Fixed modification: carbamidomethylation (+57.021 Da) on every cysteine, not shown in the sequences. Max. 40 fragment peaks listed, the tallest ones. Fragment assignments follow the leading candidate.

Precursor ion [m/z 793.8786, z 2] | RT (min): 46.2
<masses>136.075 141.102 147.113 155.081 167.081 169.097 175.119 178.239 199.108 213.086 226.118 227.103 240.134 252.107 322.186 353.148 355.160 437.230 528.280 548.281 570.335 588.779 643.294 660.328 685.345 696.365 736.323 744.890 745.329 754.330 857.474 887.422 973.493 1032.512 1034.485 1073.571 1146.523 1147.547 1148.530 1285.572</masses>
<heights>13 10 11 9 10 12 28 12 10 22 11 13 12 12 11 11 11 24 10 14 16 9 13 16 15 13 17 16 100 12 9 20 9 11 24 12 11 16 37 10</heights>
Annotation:
mz,ion
175.119,y1
322.186,y2
548.281,y4
643.294,y10++
685.345,y5
887.422,y7
1034.485,y8
1148.530,y9
1285.572,y10
ID: TSIHNFMAHPEFR - 99%
PTMs: none
Molecular formula: C71H103N21O19S
Mass error: -2.1 ppm
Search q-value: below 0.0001
Order not shown by the fragments: T1-I3, M7-A8, P10-E11

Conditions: Sampled organism(s): Mus musculus. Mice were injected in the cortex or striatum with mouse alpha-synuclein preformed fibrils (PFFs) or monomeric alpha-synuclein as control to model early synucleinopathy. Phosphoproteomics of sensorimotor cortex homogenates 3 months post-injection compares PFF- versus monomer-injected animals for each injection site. Sample conditions: strain: C57; material: sensorimotor cortex homogenate; treatment: alpha-synuclein preformed fibrils; time: 3 months post-injection; extract: phosphopeptide enrichment (PolyMAC). The digest was prepared with trypsin. Fragment spectra were generated by HCD and measured on Orbitrap Fusion Lumos.